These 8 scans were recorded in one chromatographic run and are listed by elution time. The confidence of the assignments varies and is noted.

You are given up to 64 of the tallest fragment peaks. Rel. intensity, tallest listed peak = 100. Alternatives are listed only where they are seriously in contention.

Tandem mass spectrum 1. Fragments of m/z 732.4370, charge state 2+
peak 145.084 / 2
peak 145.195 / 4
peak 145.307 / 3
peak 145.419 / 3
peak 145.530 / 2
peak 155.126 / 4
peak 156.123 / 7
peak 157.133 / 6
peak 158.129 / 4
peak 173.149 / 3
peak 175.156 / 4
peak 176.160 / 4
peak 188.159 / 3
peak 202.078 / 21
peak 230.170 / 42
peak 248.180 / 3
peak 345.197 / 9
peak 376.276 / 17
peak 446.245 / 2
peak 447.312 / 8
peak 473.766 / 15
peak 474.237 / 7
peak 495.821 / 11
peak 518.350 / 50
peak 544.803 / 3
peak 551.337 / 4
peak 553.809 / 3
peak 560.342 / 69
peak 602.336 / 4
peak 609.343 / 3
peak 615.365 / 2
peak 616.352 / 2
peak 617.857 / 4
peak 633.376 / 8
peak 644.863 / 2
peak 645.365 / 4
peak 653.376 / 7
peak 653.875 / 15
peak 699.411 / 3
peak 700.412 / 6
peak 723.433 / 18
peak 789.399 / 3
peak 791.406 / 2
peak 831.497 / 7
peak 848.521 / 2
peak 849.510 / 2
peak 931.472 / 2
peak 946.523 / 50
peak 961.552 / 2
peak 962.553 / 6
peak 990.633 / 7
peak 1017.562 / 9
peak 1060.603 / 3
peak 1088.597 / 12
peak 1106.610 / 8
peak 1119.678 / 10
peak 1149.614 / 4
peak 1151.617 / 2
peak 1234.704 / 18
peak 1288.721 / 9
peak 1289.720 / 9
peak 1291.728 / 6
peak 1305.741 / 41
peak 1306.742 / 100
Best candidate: (tmt)-DEK(tmt)DAAK(tmt)
Reliability: probable
Could also be: none in contention
Fragment annotation: [(230.17, "tag ion"), (345.20, "b_1"), (376.28, "y_1"), (446.25, "a_2"), (447.31, "y_2"), (473.77, "b_4^2+"), (474.24, "b_2"), (495.82, "y_5^2+"), (518.35, "y_3"), (544.80, "b_6^2+"), (551.34, "y_6-18^2+"), (560.34, "y_6^2+"), (602.34, "int(EK(tmt)D)"), (615.37, "y_4-18"), (616.35, "y_4-17"), (633.38, "y_4"), (723.43, "p-18^2+"), (831.50, "b_3"), (946.52, "b_4"), (990.63, "y_5"), (1017.56, "b_5"), (1060.60, "a_6"), (1088.60, "b_6"), (1119.68, "y_6")]

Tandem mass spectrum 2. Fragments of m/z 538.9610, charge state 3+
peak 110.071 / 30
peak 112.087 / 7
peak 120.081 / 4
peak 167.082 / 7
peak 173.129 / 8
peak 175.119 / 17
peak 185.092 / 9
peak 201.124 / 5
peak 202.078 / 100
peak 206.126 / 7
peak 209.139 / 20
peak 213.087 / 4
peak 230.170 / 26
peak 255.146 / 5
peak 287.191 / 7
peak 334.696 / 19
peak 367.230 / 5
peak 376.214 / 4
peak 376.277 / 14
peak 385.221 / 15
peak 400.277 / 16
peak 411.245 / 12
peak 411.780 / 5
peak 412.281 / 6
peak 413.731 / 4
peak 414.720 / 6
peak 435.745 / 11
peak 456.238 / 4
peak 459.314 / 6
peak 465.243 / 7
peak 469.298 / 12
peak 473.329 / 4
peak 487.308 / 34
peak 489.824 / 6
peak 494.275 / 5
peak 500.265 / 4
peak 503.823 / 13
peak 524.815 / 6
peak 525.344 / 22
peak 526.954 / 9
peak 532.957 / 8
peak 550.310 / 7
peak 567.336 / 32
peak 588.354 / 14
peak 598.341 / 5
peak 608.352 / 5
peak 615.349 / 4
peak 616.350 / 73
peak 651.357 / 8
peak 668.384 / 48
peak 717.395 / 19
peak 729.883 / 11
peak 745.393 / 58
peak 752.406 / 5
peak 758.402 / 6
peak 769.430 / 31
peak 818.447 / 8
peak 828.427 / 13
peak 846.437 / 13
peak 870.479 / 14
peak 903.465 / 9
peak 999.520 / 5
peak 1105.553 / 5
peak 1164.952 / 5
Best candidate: no peptide assigned

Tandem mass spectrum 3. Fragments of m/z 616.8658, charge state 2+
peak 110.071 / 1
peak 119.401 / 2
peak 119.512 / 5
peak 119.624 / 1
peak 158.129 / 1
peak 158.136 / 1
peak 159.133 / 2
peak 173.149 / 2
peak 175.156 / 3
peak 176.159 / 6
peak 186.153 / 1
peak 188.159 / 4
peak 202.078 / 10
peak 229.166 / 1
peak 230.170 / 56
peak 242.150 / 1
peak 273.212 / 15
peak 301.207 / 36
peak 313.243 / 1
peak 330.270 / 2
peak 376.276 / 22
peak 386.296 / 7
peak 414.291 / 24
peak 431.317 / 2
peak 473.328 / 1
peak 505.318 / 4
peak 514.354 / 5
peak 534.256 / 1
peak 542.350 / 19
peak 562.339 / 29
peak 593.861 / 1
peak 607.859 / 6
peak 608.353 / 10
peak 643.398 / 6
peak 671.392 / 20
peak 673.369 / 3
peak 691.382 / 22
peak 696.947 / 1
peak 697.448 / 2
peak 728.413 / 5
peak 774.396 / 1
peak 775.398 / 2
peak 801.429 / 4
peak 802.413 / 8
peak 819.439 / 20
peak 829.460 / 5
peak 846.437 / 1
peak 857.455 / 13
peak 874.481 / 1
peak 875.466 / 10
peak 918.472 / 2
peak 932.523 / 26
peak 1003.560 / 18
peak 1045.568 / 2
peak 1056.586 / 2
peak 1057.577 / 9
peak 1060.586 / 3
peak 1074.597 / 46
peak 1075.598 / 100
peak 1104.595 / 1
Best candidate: (tmt)-ALQEGEK(tmt)
Reliability: probable
Could also be: none in contention
Fragment annotation: [(230.17, "tag ion"), (242.15, "int(LQ)"), (273.21, "a_1"), (301.21, "b_1"), (376.28, "y_1"), (386.30, "a_2"), (414.29, "b_2"), (505.32, "y_2"), (514.35, "a_3"), (542.35, "b_3"), (562.34, "y_3"), (607.86, "p-18^2+"), (608.35, "p-17^2+"), (643.40, "a_4"), (671.39, "b_4"), (673.37, "y_4-18"), (691.38, "y_4"), (728.41, "b_5"), (801.43, "y_5-18"), (802.41, "y_5-17"), (819.44, "y_5"), (829.46, "a_6"), (857.46, "b_6"), (932.52, "y_6")]

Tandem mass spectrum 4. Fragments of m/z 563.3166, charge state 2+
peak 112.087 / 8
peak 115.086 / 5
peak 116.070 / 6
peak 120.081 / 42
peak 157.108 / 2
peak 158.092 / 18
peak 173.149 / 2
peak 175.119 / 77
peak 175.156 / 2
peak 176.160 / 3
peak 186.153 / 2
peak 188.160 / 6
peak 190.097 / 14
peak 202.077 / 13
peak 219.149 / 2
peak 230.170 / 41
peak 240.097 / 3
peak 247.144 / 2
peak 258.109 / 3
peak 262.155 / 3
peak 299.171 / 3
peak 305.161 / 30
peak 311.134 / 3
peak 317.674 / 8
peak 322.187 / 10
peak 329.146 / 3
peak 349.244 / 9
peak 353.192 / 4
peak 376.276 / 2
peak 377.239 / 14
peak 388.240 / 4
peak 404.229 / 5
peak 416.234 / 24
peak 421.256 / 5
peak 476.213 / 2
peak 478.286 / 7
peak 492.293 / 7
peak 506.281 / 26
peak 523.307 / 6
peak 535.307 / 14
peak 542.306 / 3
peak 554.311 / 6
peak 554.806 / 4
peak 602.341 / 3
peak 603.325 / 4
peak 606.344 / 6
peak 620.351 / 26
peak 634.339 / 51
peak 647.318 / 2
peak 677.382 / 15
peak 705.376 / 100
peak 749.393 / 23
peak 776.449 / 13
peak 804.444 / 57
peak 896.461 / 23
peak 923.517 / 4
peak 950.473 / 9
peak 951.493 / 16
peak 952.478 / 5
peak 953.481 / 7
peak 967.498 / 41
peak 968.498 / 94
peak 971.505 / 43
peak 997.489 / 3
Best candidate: (tmt)-FEQAVFR
Reliability: probable
Could also be: none in contention
Fragment annotation: [(112.09, "imm(R-17)"), (120.08, "imm(F)"), (157.11, "y_1-18"), (158.09, "y_1-17"), (175.12, "y_1"), (219.15, "int(VF-28)"), (230.17, "tag ion"), (240.10, "int(EQ-18)"), (247.14, "int(VF)"), (258.11, "int(EQ)"), (299.17, "int(QAV)"), (305.16, "y_2-17"), (311.13, "int(EQA-18)"), (322.19, "y_2"), (329.15, "int(EQA)"), (349.24, "a_1"), (377.24, "b_1"), (404.23, "y_3-17"), (421.26, "y_3"), (478.29, "a_2"), (492.29, "y_4"), (506.28, "b_2"), (554.31, "p-18^2+"), (554.81, "p-17^2+"), (603.33, "y_5-17"), (606.34, "a_3"), (620.35, "y_5"), (634.34, "b_3"), (677.38, "a_4"), (705.38, "b_4"), (749.39, "y_6"), (776.45, "a_5"), (804.44, "b_5")]

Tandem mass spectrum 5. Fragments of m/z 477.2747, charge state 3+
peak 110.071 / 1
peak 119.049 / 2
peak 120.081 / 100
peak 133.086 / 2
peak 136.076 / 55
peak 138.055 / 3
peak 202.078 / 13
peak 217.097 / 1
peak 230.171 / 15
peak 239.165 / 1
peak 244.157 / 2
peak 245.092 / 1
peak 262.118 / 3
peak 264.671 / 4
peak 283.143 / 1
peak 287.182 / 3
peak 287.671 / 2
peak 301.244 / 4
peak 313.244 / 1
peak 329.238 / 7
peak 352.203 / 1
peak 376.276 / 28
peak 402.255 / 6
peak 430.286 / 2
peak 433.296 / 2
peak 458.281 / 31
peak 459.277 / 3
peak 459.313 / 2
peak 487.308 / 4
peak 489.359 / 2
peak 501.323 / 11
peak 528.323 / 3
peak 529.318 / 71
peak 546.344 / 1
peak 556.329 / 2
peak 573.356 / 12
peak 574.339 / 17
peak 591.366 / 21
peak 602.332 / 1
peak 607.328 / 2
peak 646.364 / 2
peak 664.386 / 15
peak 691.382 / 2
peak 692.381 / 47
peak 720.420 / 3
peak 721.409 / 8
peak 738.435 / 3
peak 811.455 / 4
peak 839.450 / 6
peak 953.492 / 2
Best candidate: (tmt)-VEAYFNTK(tmt)
Reliability: probable
Could also be: none in contention
Fragment annotation: [(120.08, "imm(F)"), (136.08, "imm(Y)"), (230.17, "tag ion"), (239.17, "y_2^2+"), (262.12, "int(FN)"), (287.18, "y_3-18^2+"), (287.67, "y_3-17^2+"), (301.24, "a_1"), (329.24, "b_1"), (376.28, "y_1"), (430.29, "a_2"), (458.28, "b_2"), (459.31, "y_2-18"), (501.32, "a_3"), (529.32, "b_3"), (573.36, "y_3-18"), (574.34, "y_3-17"), (591.37, "y_3"), (664.39, "a_4"), (692.38, "b_4"), (720.42, "y_4-18"), (721.41, "y_4-17"), (738.44, "y_4"), (811.46, "a_5"), (839.45, "b_5"), (953.49, "b_6")]

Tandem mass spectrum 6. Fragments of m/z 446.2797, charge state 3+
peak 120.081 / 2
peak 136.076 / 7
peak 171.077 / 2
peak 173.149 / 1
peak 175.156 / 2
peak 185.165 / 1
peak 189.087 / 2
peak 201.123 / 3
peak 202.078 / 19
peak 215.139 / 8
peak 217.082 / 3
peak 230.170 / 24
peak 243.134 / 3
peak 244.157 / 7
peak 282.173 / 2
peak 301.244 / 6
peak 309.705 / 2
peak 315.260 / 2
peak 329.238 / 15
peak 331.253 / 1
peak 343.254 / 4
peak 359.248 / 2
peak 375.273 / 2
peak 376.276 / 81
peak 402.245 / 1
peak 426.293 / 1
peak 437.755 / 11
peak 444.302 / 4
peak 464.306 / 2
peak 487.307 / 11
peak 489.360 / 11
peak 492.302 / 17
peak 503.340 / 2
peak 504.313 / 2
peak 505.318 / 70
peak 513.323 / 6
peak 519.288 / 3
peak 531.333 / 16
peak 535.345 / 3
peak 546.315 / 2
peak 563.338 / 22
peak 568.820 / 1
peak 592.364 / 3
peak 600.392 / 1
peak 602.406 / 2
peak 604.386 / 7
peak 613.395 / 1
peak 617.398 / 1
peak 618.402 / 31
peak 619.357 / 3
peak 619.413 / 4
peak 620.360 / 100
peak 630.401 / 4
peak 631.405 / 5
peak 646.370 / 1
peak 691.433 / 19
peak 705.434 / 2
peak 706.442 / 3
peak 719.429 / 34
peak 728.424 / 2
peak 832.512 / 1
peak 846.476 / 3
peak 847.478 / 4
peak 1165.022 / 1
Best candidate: (tmt)-VYAGVLEK(tmt)
Reliability: probable
Could also be: none in contention
Fragment annotation: [(136.08, "imm(Y)"), (215.14, "int(LE-28)"), (230.17, "tag ion"), (243.13, "int(LE)"), (244.16, "y_2-18^2+"), (301.24, "a_1"), (309.71, "y_3^2+"), (329.24, "b_1"), (359.25, "y_1-17"), (376.28, "y_1"), (464.31, "a_2"), (487.31, "y_2-18"), (492.30, "b_2"), (505.32, "y_2"), (535.35, "a_3"), (563.34, "b_3"), (592.36, "a_4"), (600.39, "y_3-18"), (618.40, "y_3"), (620.36, "b_4"), (691.43, "a_5"), (719.43, "b_5"), (832.51, "b_6")]

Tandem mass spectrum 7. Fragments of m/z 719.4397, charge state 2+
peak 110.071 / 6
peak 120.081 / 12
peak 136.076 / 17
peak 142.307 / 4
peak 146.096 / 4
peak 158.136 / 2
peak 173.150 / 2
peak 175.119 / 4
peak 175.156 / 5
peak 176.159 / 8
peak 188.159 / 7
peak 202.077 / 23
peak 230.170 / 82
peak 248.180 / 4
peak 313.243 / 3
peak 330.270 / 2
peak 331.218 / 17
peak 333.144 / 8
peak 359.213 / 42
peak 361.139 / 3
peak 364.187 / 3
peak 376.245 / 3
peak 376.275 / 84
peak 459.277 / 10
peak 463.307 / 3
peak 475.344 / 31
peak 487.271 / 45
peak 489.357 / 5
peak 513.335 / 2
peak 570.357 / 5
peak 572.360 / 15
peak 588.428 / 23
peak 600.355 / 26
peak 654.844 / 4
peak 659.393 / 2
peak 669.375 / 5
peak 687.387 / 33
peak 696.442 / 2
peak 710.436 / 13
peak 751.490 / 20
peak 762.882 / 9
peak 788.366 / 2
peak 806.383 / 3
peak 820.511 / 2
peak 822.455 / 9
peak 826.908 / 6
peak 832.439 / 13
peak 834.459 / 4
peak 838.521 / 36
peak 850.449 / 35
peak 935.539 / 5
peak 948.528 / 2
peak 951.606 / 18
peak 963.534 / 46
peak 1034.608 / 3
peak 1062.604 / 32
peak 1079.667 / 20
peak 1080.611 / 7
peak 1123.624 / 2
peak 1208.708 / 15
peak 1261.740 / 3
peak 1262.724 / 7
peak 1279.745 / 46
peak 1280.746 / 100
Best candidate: (tmt)-EQLSYLVK(tmt)
Reliability: secure
Could also be: none in contention
Fragment annotation: [(136.08, "imm(Y)"), (230.17, "tag ion"), (331.22, "a_1"), (359.21, "b_1"), (364.19, "int(LSY)"), (376.25, "y_4^2+"), (376.28, "y_1"), (459.28, "a_2"), (475.34, "y_2"), (487.27, "b_2"), (572.36, "a_3"), (588.43, "y_3"), (600.36, "b_3"), (659.39, "a_4"), (669.38, "b_4-18"), (687.39, "b_4"), (710.44, "p-18^2+"), (751.49, "y_4"), (820.51, "y_5-18"), (822.46, "a_5"), (832.44, "b_5-18"), (838.52, "y_5"), (850.45, "b_5"), (935.54, "a_6"), (951.61, "y_6"), (963.53, "b_6"), (1034.61, "a_7"), (1062.60, "b_7"), (1079.67, "y_7")]

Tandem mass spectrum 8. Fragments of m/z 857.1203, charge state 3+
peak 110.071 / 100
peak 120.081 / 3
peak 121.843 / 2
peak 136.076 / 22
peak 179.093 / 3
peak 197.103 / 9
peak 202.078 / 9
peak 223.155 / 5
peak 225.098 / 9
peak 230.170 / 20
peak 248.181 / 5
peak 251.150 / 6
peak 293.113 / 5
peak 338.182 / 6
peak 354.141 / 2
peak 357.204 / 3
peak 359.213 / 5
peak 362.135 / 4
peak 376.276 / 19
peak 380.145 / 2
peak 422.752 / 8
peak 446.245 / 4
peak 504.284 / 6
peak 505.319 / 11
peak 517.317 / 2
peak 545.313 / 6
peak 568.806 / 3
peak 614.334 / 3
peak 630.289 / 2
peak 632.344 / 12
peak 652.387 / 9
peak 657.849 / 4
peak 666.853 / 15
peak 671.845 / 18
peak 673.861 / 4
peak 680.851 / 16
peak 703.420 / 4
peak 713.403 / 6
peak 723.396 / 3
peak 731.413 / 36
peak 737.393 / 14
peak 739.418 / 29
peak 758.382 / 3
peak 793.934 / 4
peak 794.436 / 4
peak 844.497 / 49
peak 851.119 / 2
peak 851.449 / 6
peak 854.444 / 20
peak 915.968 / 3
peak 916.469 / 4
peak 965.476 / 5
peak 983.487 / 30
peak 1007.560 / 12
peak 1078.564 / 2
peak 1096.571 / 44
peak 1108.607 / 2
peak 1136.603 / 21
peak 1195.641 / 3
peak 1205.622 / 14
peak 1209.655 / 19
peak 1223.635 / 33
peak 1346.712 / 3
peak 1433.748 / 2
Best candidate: no confident match

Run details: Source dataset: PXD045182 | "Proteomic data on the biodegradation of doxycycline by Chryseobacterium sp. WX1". The sample was sourced from Chryseobacterium sp. P567. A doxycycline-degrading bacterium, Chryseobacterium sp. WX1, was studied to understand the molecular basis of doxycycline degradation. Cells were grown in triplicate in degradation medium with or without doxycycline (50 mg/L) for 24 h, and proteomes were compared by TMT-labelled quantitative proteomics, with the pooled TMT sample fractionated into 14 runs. The sample: strain: WX1; material: cells; time: 24 h; medium: doxycycline degradation medium. The digestion used trypsin. The mass spectrometer used was Orbitrap Exploris 480, with HCD as the fragmentation method.